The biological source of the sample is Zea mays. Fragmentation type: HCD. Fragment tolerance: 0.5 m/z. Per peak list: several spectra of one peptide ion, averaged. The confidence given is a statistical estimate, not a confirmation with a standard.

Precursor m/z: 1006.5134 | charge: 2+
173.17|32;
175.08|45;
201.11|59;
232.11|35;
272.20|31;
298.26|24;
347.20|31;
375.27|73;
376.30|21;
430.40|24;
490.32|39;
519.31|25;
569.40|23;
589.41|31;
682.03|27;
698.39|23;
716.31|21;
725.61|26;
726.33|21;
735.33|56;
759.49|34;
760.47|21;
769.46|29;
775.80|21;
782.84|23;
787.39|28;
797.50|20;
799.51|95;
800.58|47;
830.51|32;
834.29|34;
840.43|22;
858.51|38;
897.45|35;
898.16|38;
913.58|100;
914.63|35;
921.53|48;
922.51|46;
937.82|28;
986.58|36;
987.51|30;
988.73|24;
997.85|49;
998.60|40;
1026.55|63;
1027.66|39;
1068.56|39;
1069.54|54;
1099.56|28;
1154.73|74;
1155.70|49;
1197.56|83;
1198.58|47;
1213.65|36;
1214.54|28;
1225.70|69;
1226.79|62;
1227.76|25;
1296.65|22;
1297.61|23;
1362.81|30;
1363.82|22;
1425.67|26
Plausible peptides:
  FAGTADSHAQINPIVDSIR (prob. 99%)
Modified residues: none; Formula: C87H138N26O29; Calculated mass: 2011.0123 Da; Share of listed intensity explained: 56%; Backbone bonds with an ion: 13 of 18
Matched peaks: y1 175.08 | b2-H2O 201.11 | y3 375.27 | y3 isotope 376.30 | y4 490.32 | y5 589.41 | y12^2 682.03 | y13^2 725.61 | b8-H2O 769.46 | y14^2 782.84 | b8 787.39 | y7 799.51 | y7 isotope 800.58 | b9-H2O 840.43 | b9 858.51 | y17^2 897.45 | y8 913.58 | y8 isotope 914.63 | b10 986.58 | p-H2O^2 997.85 | y9 1026.55 | y9 isotope 1027.66 | b11 1099.56 | y10 1154.73 | y10 isotope 1155.70 | b12 1213.65 | b12 isotope 1214.54 | y11 1225.70 | y11 isotope 1226.79 | y12 1362.81 | y12 isotope 1363.82